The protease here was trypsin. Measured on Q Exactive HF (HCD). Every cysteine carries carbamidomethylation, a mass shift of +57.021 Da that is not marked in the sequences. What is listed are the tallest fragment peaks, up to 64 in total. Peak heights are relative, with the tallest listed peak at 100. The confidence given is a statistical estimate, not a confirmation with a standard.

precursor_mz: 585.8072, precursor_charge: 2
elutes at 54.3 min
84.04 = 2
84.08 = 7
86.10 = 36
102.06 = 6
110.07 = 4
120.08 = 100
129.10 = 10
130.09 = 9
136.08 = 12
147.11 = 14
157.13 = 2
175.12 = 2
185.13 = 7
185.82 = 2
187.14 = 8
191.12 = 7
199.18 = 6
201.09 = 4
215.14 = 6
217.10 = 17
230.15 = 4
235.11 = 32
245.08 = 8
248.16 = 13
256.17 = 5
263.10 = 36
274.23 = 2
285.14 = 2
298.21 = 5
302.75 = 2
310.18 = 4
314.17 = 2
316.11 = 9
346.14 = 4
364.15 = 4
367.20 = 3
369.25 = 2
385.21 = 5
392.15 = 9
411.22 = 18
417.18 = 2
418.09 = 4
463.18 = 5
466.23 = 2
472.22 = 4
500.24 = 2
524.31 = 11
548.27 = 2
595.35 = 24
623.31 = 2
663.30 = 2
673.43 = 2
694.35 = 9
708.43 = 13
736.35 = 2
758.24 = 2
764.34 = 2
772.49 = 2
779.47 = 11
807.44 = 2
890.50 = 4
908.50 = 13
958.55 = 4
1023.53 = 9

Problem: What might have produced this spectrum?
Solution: {"FDEAIALYTK": "near certain"}

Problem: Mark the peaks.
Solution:
ion	m/z
y1	147.11
y2	248.16
y3	411.22
y4	524.31
y5	595.35
y6	708.43
y7	779.47
y8	908.50
y9	1023.53
b2	263.10
b3	392.15
b4	463.18
y1-18	129.10
y1-17	130.09
y2-18	230.15
y8-18	890.50
a2	235.11
a3	364.15
int AI-28	157.13
int AI	185.13
int EA	201.09
int DE	245.08
int AIA	256.17
int IAL	298.21
int EAI	314.17
int DEA	316.11
int AIAL	369.25
int EAIA	385.21
imm. E-18	84.04
imm. K-17	84.08
imm. L/I	86.10
imm. E	102.06
imm. F	120.08
imm. Y	136.08